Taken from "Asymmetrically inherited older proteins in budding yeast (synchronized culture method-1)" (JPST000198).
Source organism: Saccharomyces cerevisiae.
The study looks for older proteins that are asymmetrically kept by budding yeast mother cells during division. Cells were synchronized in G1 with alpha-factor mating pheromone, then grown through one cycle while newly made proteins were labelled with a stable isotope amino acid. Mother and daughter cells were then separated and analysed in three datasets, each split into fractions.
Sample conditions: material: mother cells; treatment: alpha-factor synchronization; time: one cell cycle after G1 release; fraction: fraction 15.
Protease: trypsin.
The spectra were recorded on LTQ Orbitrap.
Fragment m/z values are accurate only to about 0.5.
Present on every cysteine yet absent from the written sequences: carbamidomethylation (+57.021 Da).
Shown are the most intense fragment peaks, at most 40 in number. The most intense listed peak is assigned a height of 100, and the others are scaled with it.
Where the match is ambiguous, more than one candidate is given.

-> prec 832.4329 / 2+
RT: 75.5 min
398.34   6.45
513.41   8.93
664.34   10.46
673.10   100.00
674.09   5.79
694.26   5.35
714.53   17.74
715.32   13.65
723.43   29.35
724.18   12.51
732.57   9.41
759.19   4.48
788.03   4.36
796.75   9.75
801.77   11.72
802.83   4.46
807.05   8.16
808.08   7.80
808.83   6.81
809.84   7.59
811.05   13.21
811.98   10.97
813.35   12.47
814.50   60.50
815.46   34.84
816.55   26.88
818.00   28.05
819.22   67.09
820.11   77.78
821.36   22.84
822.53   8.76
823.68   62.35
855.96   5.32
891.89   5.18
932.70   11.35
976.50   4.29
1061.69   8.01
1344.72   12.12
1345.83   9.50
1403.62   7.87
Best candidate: FATPWEVTTNLHNK(+6) (fairly confident)
Modifications: a heavy SILAC label on K14
Formula: C70[13C]6H112N20O22
Calculated mass: 1662.8461 Da
Bonds covered: 5 of 13
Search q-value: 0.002
From protein: Protein PSP1 (PSP1, P50896)
Residues: 658-671
Measured neutral mass: 1662.851 Da
Identified fragments: y11^2 at 673.10 | b6-18 or y6-18 at 714.53 | y12^2 at 723.43 | y6 or b6 at 732.57 | y13^2 at 759.19 | b7-18 at 813.35 | p-18^2 at 823.68 | y8 at 932.70 | y9 at 1061.69 | y11 at 1344.72 | y11 13C at 1345.83